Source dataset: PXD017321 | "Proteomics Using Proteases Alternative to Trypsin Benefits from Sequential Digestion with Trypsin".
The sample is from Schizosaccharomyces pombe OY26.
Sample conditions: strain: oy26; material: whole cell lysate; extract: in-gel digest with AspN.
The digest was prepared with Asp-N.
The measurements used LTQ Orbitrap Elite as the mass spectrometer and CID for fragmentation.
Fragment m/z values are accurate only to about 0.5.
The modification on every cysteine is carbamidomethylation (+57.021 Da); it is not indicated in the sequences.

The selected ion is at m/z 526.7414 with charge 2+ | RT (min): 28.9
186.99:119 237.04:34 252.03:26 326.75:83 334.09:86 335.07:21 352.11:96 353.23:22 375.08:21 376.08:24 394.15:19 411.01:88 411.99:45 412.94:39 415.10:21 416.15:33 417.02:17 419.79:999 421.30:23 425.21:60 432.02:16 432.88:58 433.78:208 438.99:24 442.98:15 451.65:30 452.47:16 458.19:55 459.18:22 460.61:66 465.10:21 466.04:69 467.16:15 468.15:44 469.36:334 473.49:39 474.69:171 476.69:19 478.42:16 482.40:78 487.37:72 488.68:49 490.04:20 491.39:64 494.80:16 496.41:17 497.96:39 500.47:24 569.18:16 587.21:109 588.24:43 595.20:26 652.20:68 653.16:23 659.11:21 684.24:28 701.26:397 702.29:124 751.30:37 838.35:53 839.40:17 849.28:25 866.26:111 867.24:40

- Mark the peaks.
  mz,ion
458.19,y(4)
587.21,y(5) +E
701.26,y(6) +N
419.79,y(7)^2 +H
469.36,y(8)^2 +V
352.11,b(3) +DVH
595.20,b(5) +NE
751.30,b(6) +R
866.26,b(7) +D
433.78,b(7)^2
569.18,y(5)-H2O
684.24,y(6)-NH3
334.09,b(3)-H2O
849.28,b(7)-NH3
186.99,y(2) or a(2)
353.23,b(3)+i
459.18,y(4)+i
588.24,y(5)+i
702.29,y(6)+i
867.24,b(7)+i

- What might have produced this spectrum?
  DVHNERDPA
Certainty: 0.99

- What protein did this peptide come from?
  Glyceraldehyde-3-phosphate dehydrogenase 2 (gpd3, O43026), residues 75 to 83; it is shared, with other genes numbering 1.